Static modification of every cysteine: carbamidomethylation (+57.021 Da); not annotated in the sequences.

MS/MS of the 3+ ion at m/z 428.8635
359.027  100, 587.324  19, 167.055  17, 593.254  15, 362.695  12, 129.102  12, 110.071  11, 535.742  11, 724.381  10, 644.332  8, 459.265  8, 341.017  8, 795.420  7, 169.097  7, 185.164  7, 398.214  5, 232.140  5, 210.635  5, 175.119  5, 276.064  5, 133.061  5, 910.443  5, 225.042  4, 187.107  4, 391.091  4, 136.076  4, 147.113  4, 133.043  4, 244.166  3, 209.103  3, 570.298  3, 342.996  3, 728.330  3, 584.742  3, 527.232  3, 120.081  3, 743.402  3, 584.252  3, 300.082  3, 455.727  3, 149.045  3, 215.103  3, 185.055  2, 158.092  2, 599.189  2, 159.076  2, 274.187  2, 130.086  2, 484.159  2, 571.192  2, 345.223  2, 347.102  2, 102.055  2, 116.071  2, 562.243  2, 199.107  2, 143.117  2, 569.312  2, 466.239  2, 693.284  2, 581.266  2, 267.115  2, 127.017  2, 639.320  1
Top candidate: VDCDAHQNIGR
Chance of being right: 99%
PTMs: only the fixed ones
Theoretical neutral mass: 1283.5677 Da
Matched intensity: 38%
Backbone bonds with an ion: 10 of 10
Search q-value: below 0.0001
Protein: Endoplasmic reticulum resident protein 44-like (LOC116306711, A0A6P8IZQ9)
Position in protein: 84-94
Labelled peaks:
| m/z | ion |
|---|---|
| 110.071 | H immonium |
| 133.043 | C(cam) immonium |
| 158.092 | y1-NH3 |
| 175.119 | y1 |
| 187.107 | a2 |
| 215.103 | b2 |
| 232.140 | y2 |
| 345.223 | y3 |
| 347.102 | int. CDA |
| 362.695 | y6 2+ |
| 391.091 | int. DCD |
| 398.214 | y7 2+ |
| 455.727 | y8 2+ |
| 459.265 | y4 |
| 484.159 | int. CDAH |
| 535.742 | y9 2+ |
| 570.298 | y5-NH3 |
| 584.252 | y10-H2O 2+ |
| 584.742 | y10-NH3 2+ |
| 587.324 | y5 |
| 593.254 | y10 2+ |
| 724.381 | y6 |
| 795.420 | y7 |
| 910.443 | y8 |

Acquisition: Sample from Actinia fragacea. Experimental condition: material: nematocysts; extract: SDT buffer protein extract, trypsin digest. Peptides were generated by digestion with trypsin. Spectra from Q Exactive HF.